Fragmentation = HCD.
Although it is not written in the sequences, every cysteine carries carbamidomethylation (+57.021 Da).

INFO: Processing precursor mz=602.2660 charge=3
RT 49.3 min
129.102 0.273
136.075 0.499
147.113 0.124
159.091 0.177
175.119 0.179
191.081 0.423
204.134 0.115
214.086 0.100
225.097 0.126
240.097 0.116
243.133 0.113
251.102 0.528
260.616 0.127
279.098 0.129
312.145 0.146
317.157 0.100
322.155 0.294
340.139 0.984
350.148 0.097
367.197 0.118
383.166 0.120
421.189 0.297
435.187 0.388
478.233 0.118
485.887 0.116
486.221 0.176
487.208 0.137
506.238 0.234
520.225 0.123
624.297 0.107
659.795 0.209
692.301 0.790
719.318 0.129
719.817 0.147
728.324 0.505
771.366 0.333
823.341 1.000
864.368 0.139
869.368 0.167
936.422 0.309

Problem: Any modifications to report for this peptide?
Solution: No modifications to list.

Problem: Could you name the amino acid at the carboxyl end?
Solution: The residue is arginine (R).

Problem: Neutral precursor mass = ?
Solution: Computed: 1803.776 Da. Method: (m/z − 1.00728) × 3.

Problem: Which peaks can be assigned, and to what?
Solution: 136.075 Imm-Y, 159.091 Imm-W, 175.119 y1, 225.097 int. HS, 322.155 a2, 350.148 b2, 383.166 int. HSSA, 435.187 b7^2+, 485.887 y13^3+, 486.221 y13^3+ isotope, 487.208 b3, 506.238 y4, 659.795 y12^2+, 692.301 y6, 719.318 y13-H2O^2+, 719.817 y13-NH3^2+, 728.324 y13^2+, 823.341 y7, 869.368 b7, 936.422 y8

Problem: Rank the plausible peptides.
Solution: YWHSSAHIMGEAMER
Estimated confidence: high